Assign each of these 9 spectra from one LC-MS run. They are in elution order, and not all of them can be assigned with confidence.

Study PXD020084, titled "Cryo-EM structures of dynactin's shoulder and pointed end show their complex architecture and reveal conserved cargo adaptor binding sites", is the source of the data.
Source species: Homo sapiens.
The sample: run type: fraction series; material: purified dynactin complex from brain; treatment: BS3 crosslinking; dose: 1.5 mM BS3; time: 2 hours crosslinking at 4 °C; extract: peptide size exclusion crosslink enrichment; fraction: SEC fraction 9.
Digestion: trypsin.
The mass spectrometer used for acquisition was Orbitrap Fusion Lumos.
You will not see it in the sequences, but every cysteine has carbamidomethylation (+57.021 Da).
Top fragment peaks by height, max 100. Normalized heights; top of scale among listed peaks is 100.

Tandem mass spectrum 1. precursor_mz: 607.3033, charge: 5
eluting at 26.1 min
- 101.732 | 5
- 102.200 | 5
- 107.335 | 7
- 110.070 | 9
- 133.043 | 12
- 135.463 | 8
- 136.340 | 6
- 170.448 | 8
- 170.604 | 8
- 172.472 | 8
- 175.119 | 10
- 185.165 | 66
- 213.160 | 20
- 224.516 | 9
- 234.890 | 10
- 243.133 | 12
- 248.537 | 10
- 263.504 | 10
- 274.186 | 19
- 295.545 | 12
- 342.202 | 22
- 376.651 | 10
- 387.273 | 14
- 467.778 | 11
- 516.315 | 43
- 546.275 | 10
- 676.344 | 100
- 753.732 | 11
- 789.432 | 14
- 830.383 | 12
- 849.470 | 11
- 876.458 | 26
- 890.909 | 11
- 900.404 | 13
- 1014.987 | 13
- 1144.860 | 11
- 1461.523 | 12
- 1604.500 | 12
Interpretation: LVEIVHPSQEEDRHSNASQSLCEIVR [90%]
Chemical formula: C126H206N40O45S; Mass error: +0.6 ppm; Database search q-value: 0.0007; From protein: Serine/threonine-protein phosphatase 6 regulatory subunit 3 (PPP6R3, Q5H9R7); Position in protein: 195-220
Marked peaks:
110.07: Imm-H
133.04: Imm-C(cam)
175.12: y1
185.17: a2
213.16: b2
243.13: int(EI)
274.19: y2
342.20: b3
387.27: y3
516.32: y4
546.28: y9²⁺
676.34: y5
789.43: y6
876.46: y7
1014.99: b18²⁺

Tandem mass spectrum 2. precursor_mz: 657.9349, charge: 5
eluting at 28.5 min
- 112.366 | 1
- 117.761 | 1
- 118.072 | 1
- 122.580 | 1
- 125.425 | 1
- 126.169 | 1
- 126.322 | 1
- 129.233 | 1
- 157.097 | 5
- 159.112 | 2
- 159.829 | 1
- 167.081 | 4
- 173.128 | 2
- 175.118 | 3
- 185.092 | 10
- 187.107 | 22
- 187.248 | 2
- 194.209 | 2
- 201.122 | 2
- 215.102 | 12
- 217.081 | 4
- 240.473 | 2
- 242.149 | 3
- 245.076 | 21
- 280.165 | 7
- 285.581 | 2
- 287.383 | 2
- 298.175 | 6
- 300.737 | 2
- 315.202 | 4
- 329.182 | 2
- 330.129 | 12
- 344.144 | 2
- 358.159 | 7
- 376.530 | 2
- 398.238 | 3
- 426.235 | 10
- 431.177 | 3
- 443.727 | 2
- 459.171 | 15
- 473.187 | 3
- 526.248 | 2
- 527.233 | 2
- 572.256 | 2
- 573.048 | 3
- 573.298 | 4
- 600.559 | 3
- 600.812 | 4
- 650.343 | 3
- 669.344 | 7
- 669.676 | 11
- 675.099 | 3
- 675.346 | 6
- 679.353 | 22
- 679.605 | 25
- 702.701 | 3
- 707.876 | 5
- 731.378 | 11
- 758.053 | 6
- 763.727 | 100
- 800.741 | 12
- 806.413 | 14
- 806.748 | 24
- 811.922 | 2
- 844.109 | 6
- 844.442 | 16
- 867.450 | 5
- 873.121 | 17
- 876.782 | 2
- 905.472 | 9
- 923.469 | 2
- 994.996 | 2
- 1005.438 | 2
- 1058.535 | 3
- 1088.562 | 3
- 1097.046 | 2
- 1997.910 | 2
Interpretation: DVDELPSLQPSVGSPSRPSSSRLPEHEINR [90%]
Chemical formula: C138H225N43O50; Mass error: -0.1 ppm; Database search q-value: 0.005; From protein: Striatin (STRN, O43815); Position in protein: 363-392
Marked peaks:
157.10: int(VG)
167.08: int(PS-H2O)
173.13: int(SL-CO)
175.12: y1
185.09: int(PS)
187.11: a2
201.12: int(SL)
215.10: b2
217.08: int(DE-CO)
242.15: int(LQ)
245.08: int(DE)
280.17: int(LPS-H2O)
298.18: int(LPS)
329.18: int(SLQ)
330.13: b3
344.14: int(VDE)
358.16: int(DEL)
426.24: int(PSLQ)
431.18: a4
459.17: b4
572.26: b5
650.34: y17³⁺
669.34: y11²⁺
731.38: y20³⁺
763.73: y21³⁺
806.41: y22³⁺
806.75: y22³⁺ isotope
844.11: y23³⁺
844.44: y23³⁺ isotope
873.12: y24³⁺
905.47: y25³⁺
995.00: y18-NH3²⁺

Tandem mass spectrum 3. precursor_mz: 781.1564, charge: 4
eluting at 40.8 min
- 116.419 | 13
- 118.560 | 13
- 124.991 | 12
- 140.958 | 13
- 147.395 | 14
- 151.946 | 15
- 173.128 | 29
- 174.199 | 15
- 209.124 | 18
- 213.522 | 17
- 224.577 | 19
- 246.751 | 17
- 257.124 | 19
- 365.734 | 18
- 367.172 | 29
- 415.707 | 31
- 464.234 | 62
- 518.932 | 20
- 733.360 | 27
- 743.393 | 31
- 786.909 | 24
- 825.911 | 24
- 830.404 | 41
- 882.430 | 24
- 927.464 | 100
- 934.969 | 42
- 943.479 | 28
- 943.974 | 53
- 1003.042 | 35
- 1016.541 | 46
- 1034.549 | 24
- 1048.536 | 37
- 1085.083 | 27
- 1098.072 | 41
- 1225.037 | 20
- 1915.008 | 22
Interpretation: RREAEALLQSM(+15.99)GLTPESPIVPPPMSPSSK [90%]
Chemical formula: C134H225N37O44S2; Mass error: +0.6 ppm; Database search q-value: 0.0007; From protein: Isoform 2B of Cytoplasmic dynein 1 intermediate chain 2 (DYNC1I2, Q13409-2); Position in protein: 57-85
Marked peaks:
415.71: y8²⁺
464.23: y9²⁺
733.36: y7
786.91: b14²⁺
825.91: y16²⁺
830.40: y8
927.46: y9
934.97: b17-NH3²⁺
943.48: b17²⁺
943.97: b17²⁺ isotope
1048.54: b19²⁺
1098.07: b20²⁺

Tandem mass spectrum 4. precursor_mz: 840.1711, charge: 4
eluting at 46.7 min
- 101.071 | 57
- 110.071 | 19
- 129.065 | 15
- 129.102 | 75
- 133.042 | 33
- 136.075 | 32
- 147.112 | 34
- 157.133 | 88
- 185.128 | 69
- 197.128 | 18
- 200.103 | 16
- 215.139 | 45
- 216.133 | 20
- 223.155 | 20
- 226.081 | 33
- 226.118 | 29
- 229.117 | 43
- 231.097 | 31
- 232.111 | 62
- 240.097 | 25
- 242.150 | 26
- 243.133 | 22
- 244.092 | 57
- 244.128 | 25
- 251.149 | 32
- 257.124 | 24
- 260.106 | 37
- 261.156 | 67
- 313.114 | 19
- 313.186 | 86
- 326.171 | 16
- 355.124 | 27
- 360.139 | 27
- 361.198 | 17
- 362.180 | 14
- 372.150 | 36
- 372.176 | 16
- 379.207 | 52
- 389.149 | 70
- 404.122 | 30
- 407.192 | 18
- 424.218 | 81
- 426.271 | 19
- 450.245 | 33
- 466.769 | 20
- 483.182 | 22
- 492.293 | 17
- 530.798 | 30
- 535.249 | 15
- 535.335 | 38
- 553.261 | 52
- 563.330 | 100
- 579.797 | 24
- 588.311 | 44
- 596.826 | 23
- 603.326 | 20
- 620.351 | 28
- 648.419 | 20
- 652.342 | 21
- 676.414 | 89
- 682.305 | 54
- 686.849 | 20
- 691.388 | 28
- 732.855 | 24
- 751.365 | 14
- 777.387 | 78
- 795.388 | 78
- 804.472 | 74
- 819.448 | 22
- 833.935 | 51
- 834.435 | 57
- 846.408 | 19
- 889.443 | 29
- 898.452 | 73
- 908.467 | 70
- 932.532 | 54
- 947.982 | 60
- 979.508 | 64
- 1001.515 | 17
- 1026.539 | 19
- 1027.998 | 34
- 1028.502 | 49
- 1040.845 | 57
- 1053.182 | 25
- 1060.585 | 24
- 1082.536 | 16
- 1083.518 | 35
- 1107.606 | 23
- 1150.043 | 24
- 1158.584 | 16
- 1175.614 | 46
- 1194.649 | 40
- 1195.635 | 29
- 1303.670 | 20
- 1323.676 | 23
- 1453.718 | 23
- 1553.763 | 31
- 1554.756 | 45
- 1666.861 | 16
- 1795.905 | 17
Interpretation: LAQIHIQQQDQCVEITEESKALLEEYNK [99%]
Chemical formula: C144H233N39O51S; Mass error: -0.2 ppm; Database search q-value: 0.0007; From protein: Dynactin subunit 3 (DCTN3, O75935); Position in protein: 129-156
Marked peaks:
101.07: Imm-Q
110.07: Imm-H
129.10: y1-H2O
133.04: Imm-C(cam)
136.08: Imm-Y
147.11: y1
157.13: a2
185.13: b2
197.13: int(IT-H2O)
200.10: int(AQ)
215.14: int(IT)
216.13: int(SK)
223.16: int(IH-CO)
229.12: int(VE)
231.10: int(TE)
232.11: int(CV-CO)
242.15: int(QI)
243.13: int(EI)
244.09: int(QD)
244.13: y2-NH3
251.15: int(IH)
257.12: int(QQ)
260.11: int(CV)
261.16: y2
313.19: b3
360.14: int(TEE)
372.15: int(QQD)
372.18: int(LEE)
379.21: int(QIH)
389.15: int(CVE)
404.12: int(DQC)
407.19: y3-NH3
424.22: y3
426.27: b4
450.25: int(AQIH)
466.77: b8²⁺
492.29: int(QIHI)
530.80: b9²⁺
535.25: y4-H2O
535.34: a5
553.26: y4
563.33: b5
579.80: b10-NH3²⁺
588.31: b10²⁺
648.42: a6
652.34: b11²⁺
676.41: b6
682.31: y5
777.39: y13²⁺
795.39: y6
804.47: b7
833.94: y14²⁺
834.44: y14²⁺ isotope
846.41: b14²⁺
889.44: y15-H2O²⁺
898.45: y15²⁺
908.47: y7
932.53: b8
947.98: y16²⁺
979.51: y8
1028.00: y17²⁺
1028.50: y17²⁺ isotope
1060.59: b9
1083.52: y18-NH3²⁺
1107.61: y9
1158.58: b10-NH3
1175.61: b10
1303.67: b11
1323.68: y11
1553.76: y13
1554.76: y13 isotope
1666.86: y14
1795.91: y15

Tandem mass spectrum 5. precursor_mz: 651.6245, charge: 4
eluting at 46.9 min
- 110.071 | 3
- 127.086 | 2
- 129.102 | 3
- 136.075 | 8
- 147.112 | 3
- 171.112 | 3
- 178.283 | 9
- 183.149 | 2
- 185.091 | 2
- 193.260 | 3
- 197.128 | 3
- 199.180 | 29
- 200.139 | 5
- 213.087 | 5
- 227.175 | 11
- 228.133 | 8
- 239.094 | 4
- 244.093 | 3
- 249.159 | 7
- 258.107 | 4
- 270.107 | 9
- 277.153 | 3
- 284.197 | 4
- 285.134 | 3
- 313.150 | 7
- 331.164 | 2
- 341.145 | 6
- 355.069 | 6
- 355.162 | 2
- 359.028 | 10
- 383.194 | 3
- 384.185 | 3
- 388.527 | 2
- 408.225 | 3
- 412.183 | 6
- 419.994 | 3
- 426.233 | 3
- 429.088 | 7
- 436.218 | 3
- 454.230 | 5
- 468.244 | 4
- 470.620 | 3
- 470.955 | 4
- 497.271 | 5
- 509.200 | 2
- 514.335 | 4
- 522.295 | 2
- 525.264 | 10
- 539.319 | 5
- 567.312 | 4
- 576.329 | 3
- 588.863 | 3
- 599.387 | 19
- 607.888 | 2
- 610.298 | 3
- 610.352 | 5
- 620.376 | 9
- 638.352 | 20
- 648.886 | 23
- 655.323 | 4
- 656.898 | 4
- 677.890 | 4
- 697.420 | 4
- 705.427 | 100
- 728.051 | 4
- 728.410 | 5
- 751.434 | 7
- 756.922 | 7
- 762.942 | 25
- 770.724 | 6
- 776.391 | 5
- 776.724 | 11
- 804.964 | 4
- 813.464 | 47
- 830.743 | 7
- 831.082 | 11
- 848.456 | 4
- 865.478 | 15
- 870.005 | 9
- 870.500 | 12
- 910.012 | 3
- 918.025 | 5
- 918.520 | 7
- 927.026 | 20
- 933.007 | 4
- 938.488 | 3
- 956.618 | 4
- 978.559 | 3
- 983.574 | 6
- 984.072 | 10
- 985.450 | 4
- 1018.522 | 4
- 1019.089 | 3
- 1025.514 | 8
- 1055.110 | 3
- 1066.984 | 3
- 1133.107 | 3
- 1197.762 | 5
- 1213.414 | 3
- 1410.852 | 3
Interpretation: NPEILAIAPVLLDALTDPSRKTQK [90%]
Chemical formula: C116H199N31O36; Mass error: -0.2 ppm; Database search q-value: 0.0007; From protein: Stalled ribosome sensor GCN1 (GCN1, Q92616); Position in protein: 1571-1594
Marked peaks:
129.10: y1-H2O
147.11: y1
313.15: a3
341.15: b3
426.23: a4
436.22: b4-H2O
454.23: b4
539.32: a5
567.31: b5
610.35: a6
638.35: b6
751.43: b7
918.03: y17-H2O²⁺
918.52: y17-NH3²⁺
927.03: y17²⁺
983.57: y18²⁺
984.07: y18²⁺ isotope
1019.09: y19²⁺

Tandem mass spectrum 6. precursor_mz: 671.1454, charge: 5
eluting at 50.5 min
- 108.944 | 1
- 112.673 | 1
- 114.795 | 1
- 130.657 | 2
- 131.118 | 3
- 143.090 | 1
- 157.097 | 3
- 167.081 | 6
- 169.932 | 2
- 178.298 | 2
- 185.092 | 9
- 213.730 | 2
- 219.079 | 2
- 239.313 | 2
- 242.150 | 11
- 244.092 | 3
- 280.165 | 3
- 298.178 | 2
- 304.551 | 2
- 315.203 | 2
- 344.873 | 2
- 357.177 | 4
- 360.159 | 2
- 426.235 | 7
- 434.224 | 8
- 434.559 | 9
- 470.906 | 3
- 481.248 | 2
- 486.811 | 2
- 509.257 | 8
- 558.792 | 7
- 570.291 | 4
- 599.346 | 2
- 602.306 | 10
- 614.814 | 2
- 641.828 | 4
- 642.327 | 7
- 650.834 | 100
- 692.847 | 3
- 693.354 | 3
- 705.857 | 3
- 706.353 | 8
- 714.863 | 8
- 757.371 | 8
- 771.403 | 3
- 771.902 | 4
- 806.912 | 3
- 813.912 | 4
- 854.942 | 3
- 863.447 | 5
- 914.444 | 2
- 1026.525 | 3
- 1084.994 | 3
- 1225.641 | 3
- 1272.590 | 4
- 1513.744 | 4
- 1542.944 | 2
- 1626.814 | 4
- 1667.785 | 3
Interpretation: LQDMLANLRDVDELPSLQPSVGSPSRPSSSR [90%]
Chemical formula: C140H235N43O50S; Mass error: +0.5 ppm; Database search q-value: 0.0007; From protein: Striatin (STRN, O43815); Position in protein: 354-384
Marked peaks:
157.10: int(VG)
167.08: int(PS-H2O)
185.09: int(PS)
242.15: b2
244.09: int(QD)
280.17: int(LPS-H2O)
298.18: int(LPS)
357.18: b3
360.16: int(DML)
426.24: int(PSLQ)
434.22: y13³⁺
434.56: y13³⁺ isotope
509.26: y10²⁺
558.79: y11²⁺
602.31: y12²⁺
641.83: y13-H2O²⁺
642.33: y13-NH3²⁺
650.83: y13²⁺
692.85: b12²⁺
693.35: b12²⁺ isotope
705.86: y14-H2O²⁺
706.35: y14-NH3²⁺
714.86: y14²⁺
757.37: b13²⁺
771.40: y15²⁺
771.90: y15²⁺ isotope
813.91: b14²⁺
854.94: y17-NH3²⁺
863.45: y17²⁺
1026.53: b18²⁺
1513.74: b13
1626.81: b14

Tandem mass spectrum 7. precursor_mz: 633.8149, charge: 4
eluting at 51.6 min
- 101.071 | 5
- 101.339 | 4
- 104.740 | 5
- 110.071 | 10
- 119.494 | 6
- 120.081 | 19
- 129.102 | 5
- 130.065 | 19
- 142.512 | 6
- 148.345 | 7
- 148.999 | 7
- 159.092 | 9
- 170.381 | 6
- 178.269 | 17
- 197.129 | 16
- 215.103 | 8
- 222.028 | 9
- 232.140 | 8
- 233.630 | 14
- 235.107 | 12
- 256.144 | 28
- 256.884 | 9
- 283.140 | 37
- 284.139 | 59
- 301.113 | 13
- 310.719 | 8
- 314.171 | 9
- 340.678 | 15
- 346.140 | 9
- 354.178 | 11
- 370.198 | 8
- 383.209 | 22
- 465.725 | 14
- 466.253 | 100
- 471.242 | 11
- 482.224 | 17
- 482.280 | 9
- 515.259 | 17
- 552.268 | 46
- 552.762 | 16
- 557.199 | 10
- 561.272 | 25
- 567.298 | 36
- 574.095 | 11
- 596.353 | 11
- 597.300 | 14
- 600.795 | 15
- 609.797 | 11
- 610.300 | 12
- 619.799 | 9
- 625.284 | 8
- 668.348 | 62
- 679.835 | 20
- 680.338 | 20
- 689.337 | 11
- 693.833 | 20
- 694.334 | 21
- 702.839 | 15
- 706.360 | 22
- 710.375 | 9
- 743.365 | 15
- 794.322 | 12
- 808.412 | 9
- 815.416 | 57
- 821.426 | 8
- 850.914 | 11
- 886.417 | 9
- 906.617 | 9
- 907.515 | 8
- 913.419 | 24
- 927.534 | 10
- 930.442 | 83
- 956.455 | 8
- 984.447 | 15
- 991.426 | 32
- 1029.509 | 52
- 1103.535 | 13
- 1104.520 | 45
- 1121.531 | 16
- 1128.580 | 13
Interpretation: QGDPNYHPVLPWVVDFTTPHGR [99%]
Chemical formula: C117H166N32O32; Mass error: -1.6 ppm; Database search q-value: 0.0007; From protein: WD repeat-containing protein 81 (WDR81, Q562E7); Position in protein: 374-395
Marked peaks:
101.07: a1
110.07: Imm-H
120.08: Imm-F
159.09: Imm-W
197.13: int(PV)
215.10: int(VD)
232.14: y2
233.63: y4²⁺
256.14: int(PW-CO)
284.14: int(PW)
301.11: b3
314.17: int(VVD)
383.21: int(PWV)
465.73: y8²⁺
466.25: y4
471.24: y12³⁺
482.28: int(PWVV)
515.26: y9²⁺
552.27: b10-H2O²⁺
552.76: b10-NH3²⁺
561.27: b10²⁺
567.30: y5
597.30: int(PWVVD)
600.80: b11-H2O²⁺
609.80: b11²⁺
610.30: b11²⁺ isotope
668.35: y6
693.83: b12-H2O²⁺
694.33: b12-H2O²⁺ isotope
702.84: b12²⁺
706.36: y12²⁺
743.37: b13-H2O²⁺
794.32: b7-H2O
815.42: y7
850.91: b15-NH3²⁺
913.42: y8-NH3
930.44: y8
991.43: b9-NH3
1029.51: y9
1103.54: b10-H2O
1104.52: b10-NH3
1121.53: b10
1128.58: y10

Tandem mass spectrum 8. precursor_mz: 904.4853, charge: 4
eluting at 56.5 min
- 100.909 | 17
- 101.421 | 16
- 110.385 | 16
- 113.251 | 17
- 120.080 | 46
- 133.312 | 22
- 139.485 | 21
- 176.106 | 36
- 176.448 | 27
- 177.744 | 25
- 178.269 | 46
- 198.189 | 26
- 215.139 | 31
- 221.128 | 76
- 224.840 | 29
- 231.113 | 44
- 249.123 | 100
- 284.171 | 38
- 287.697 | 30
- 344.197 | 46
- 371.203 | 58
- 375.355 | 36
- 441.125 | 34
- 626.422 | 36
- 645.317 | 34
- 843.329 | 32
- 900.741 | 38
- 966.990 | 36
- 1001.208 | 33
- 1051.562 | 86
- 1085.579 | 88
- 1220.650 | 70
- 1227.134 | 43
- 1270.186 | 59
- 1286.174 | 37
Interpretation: FTITPSTTQVVGILKIQVHYYEDGNVQLVSHK [60%]
Marked peaks:
120.08: Imm-F
215.14: int(TI)
221.13: a2
231.11: b2-H2O
249.12: b2
284.17: y2
344.20: b3-H2O
371.20: y3
1051.56: y28³⁺
1220.65: y21²⁺
1270.19: y22²⁺

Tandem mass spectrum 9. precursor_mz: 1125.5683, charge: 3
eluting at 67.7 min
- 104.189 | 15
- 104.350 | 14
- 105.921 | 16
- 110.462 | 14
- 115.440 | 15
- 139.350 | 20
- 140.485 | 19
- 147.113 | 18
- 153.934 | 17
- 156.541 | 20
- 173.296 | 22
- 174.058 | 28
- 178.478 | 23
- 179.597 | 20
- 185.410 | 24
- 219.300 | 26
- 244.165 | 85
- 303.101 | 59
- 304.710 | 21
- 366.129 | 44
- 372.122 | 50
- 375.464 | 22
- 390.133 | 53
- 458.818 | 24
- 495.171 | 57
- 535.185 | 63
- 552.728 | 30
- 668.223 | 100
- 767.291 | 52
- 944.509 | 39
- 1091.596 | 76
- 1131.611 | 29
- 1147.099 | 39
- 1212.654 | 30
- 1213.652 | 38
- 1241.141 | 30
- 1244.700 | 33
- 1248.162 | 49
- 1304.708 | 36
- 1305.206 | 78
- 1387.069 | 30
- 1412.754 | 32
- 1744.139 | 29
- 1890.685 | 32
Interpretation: (+42.01)-MESYDVIANQPVVIDNGSGVIKAGFAGDQIPK [90%]
Chemical formula: C149H236N38O49S; Mass error: -1.0 ppm; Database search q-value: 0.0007; From protein: Alpha-centractin (ACTR1A, P61163); Position in protein: 1-32
Marked peaks:
147.11: y1
174.06: b1
244.17: y2
303.10: b2
366.13: int(SYD)
372.12: b3-H2O
390.13: b3
495.17: int(ESYD)
535.19: b4-H2O
668.22: b5
767.29: b6
1091.60: y22²⁺
1131.61: y11
1212.65: y24²⁺
1244.70: y12
1248.16: y25²⁺
1304.71: y26²⁺
1305.21: y26²⁺ isotope